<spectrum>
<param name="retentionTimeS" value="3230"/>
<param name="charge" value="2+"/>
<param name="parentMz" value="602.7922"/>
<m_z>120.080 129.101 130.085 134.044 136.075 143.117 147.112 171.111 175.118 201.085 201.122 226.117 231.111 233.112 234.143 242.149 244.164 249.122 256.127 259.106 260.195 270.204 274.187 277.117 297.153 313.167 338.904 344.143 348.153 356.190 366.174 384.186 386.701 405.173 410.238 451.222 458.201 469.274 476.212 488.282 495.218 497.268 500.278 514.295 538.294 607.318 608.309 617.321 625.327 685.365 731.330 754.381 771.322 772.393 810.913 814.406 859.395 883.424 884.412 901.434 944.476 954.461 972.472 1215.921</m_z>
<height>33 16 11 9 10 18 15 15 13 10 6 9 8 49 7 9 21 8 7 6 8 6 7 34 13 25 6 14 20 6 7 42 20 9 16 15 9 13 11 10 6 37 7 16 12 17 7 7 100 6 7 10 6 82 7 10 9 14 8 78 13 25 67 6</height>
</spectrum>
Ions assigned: {"y1 +D": 134.044, "y2 +V": 233.112, "b3 +SPA": 256.127, "b5 +GA": 384.186, "b6 +I": 497.268, "b7 +Q": 625.327, "b8 +F": 772.393, "b9 +E": 901.434, "b10 +A": 972.472, "b5-H2O": 366.174, "b7-H2O": 607.318, "b8-H2O": 754.381, "b9-H2O": 883.424, "b9-NH3": 884.412, "b10-H2O": 954.461, "a5": 356.190, "a6": 469.274, "a10": 944.476, "internal-AV-CO": 143.117, "internal-AV": 171.111, "internal-EA": 201.085, "internal-PAG": 226.117, "internal-IQ": 242.149, "internal-FE-CO": 249.122, "internal-FE-H2O": 259.106, "internal-FE": 277.117, "internal-PAGA": 297.153, "internal-FEA": 348.153, "internal-QFE": 405.173, "internal-PAGAI": 410.238, "internal-QFEA": 476.212, "internal-PAGAIQ": 538.294, "imm(F)": 120.080}
Likeliest peptide: SPAGAIQFEAVD (very strong, 98%)
Chemical formula: C53H81N13O19 | Monoisotopic mass: 1203.5772 Da | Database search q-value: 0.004 | Observed mass: 1203.570 Da | Order not shown by the fragments: S1-A3, G4-A5

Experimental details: Proteolysis was carried out with trypsin. MS2 spectra: HCD, acquired on Orbitrap Fusion Lumos.